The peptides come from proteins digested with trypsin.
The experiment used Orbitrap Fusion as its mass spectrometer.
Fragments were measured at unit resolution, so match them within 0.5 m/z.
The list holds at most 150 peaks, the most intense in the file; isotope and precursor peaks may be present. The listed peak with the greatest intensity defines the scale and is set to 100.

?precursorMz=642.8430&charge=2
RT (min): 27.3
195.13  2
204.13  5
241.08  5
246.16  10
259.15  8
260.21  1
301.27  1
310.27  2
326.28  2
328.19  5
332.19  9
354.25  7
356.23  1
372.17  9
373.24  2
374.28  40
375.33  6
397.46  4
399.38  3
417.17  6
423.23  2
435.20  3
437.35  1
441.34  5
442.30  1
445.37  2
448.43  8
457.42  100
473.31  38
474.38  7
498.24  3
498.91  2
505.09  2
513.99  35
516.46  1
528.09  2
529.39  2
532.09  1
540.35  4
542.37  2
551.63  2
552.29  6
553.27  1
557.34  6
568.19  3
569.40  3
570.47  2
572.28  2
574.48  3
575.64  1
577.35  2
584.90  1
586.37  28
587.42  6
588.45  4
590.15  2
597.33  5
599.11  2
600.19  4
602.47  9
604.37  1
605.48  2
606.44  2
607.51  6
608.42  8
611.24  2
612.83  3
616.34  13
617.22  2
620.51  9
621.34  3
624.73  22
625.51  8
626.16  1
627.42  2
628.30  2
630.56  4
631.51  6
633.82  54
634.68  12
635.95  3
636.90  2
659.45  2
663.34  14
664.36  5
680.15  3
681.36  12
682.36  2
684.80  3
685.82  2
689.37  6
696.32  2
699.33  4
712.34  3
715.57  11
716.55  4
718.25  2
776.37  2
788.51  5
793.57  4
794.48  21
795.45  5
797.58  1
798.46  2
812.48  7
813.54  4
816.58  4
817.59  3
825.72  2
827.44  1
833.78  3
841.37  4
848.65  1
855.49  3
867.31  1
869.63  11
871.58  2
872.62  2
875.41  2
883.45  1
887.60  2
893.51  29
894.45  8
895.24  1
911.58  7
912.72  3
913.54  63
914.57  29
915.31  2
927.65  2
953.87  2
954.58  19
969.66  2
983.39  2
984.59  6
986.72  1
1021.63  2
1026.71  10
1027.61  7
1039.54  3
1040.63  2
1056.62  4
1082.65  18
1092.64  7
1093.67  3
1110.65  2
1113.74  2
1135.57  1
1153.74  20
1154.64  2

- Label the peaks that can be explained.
  246.16 [y2]; 374.28 [y3]; 473.31 [y4]; 586.37 [y5]; 715.57 [y6]; 816.58 [y7]; 913.54 [y8]; 457.42 [y8^2]; 1026.71 [y9]; 513.99 [y9^2]; 259.15 [b2]; 372.17 [b3]; 699.33 [b6]; 812.48 [b7]; 911.58 [b8]; 1039.54 [b9]; 1110.65 [b10]; 798.46 [y7-H2O]; 241.08 [b2-H2O]; 354.25 [b3-H2O]; 552.29 [b5-H2O]; 681.36 [b6-H2O]; 794.48 [b7-H2O]; 893.51 [b8-H2O]; 1092.64 [b10-H2O]; 441.34 [a4]; 1082.65 [a10]; 633.82 [prec-H2O^2]; 373.24 [b3 M+1]; 375.33 [y3 M+1]; 474.38 [y4 M+1]; 553.27 [b5-H2O M+1]; 587.42 [y5 M+1]; 682.36 [b6-H2O M+1]; 716.55 [y6 M+1]; 795.45 [b7-H2O M+1]; 813.54 [b7 M+1]; 894.45 [b8-H2O M+1]; 912.72 [b8 M+1]; 914.57 [y8 M+1]; 1027.61 [y9 M+1]; 1040.63 [b9 M+1]; 1093.67 [b10-H2O M+1]

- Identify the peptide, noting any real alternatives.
  EELPTELVQAR [firm, 99%]

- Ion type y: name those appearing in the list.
  y2, y3, y4, y5, y6, y7, y8 and y9.

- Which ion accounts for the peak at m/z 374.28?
  The peak at m/z 374.28 is the ion y3, which here means the last 3 residues (QAR), charge 1+.

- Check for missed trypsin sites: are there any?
  No.

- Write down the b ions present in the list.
  b2, b3, b6, b7, b8, b9 and b10.